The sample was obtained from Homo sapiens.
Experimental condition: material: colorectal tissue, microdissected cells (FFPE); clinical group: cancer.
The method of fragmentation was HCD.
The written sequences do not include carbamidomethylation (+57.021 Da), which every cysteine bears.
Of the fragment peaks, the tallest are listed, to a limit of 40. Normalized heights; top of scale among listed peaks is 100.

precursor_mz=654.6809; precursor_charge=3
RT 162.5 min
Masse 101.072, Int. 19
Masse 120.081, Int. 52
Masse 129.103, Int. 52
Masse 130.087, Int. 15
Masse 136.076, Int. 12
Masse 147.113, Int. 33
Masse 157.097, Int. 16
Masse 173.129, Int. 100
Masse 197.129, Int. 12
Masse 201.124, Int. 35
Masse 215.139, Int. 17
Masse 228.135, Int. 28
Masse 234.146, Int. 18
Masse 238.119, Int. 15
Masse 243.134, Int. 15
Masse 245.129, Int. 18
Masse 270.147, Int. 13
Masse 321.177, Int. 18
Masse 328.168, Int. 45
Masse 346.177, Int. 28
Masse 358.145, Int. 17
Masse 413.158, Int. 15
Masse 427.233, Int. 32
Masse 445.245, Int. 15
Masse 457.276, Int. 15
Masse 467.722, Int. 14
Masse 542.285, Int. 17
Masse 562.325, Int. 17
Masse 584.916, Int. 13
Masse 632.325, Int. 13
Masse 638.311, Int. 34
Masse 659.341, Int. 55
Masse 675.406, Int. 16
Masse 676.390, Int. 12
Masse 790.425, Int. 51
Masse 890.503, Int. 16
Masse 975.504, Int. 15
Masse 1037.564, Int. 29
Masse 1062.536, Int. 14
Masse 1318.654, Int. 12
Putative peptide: SLPFTVPSASGQDIQLSSK
Probability correct: 0.99
Formula: C86H140N22O30 | Matched intensity: 67% | Cleavages seen: 11 of 18 | Protein: E3 ubiquitin-protein ligase HERC2 (HERC2, O95714) | Protein positions: 4600-4618 | Protein's organism: Homo sapiens | Observed mass: 1961.021 Da
Peak identities:
m/z 101.072: imm Q
m/z 120.081: imm F
m/z 129.103: y1-H2O
m/z 130.087: y1-NH3
m/z 147.113: y1
m/z 173.129: a2
m/z 197.129: VP internal
m/z 201.124: b2
m/z 234.146: y2
m/z 245.129: PF internal
m/z 321.177: y3
m/z 328.168: PFT-H2O internal
m/z 346.177: PFT internal
m/z 427.233: b4-H2O
m/z 445.245: b4
m/z 562.325: y5
m/z 659.341: y13²⁺
m/z 675.406: y6
m/z 790.425: y7
m/z 975.504: y9
m/z 1062.536: y10